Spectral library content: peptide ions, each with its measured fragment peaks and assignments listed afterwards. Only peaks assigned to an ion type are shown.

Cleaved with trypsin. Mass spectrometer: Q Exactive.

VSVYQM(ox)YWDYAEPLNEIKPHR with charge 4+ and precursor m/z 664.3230
> 187.108: 3 (b2)
> 201.087: 5 (int(AE))
> 207.113: 4 (int(YA-CO))
> 226.083: 3 (int(NE-H2O))
> 228.135: 4 (int(LN))
> 235.108: 2 (int(YA))
> 244.094: 3 (int(NE))
> 251.103: 6 (int(DY-CO))
> 268.167: 4 (b3-H2O)
> 279.098: 6 (int(DY))
> 292.129: 4 (int(YQ))
> 302.114: 2 (int(WD))
> 325.188: 3 (int(PLN))
> 350.135: 3 (int(DYA))
> 357.178: 2 (int(LNE))
> 409.231: 27 (y3)
> 439.167: 4 (int(YQM(ox)))
> 454.231: 6 (int(EPLN))
> 537.326: 14 (y4)
> 612.213: 2 (int(M(ox)YWD))
> 650.411: 12 (y5)
> 779.451: 7 (y6)
> 791.405: 4 (y13^2+)
> 887.399: 3 (b7)
> 893.497: 27 (y7)
> 1006.580: 10 (y8)
> 1086.609: 2 (y9-NH3)
> 1103.632: 100 (y9)
> 1188.510: 3 (b9)
> 1214.665: 19 (y10-H2O)
> 1232.672: 5 (y10)
> 1303.712: 11 (y11)
> 1466.776: 4 (y12)
Estimated confidence: high, 99%